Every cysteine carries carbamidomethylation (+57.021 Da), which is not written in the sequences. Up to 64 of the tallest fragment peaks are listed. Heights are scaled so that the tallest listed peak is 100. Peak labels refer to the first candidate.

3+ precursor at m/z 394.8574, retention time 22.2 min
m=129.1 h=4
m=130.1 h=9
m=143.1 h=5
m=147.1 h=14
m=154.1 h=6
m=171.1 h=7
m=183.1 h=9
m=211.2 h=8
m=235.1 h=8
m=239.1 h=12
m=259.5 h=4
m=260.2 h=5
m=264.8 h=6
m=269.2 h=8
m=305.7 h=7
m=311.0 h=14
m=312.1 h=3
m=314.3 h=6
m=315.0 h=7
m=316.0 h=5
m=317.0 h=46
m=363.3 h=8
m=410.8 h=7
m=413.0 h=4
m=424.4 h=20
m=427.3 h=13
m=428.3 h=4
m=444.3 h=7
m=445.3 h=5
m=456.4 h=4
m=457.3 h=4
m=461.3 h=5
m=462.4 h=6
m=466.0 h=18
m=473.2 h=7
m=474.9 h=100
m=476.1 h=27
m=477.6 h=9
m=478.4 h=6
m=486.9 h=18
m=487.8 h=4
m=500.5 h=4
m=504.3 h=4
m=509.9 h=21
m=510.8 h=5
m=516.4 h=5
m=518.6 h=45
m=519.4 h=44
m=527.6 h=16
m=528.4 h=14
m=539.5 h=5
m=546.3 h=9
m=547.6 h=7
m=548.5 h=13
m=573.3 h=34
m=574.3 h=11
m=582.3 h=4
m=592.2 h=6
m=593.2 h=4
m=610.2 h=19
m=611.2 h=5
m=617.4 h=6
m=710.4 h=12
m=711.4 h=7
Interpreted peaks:
129.1	y1-H2O+
130.1	y1-NH3+
147.1	y1+
235.1	b2+
305.7	b5++
317.0	y8+++
410.8	b7++
424.4	y7++
461.3	b8++
466.0	y8-H2O++
473.2	b4+
474.9	y8++
509.9	b9-H2O++
518.6	b9++
548.5	y9++
573.3	y5+
574.3	y5+ isotope
592.2	b5-H2O+
610.2	b5+
611.2	b5+ isotope
710.4	y6+
711.4	y6+ isotope
First choice: SM[Oxidation]THHPLTDK
Chance of being right: 99%
Other contenders: nothing close
Modifications: oxidation on M2
Error: +0.4 ppm
Intensity explained: 54%
Peptide ends: one end was not made by the enzyme
Stretches of unproven order: P6-L7

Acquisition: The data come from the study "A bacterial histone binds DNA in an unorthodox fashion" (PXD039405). Conditions of this sample: organism: Bdellovibrio bacteriovorus; material: cells; extract: sucrose gradient top fraction (soluble cytosolic proteins); method: LTQ Orbitrap Velos, CID, 120 min stepped gradient. Protein cleavage by trypsin. Tandem mass spectra were obtained by CID. Low-resolution MS/MS; allow 0.5 m/z on fragment masses.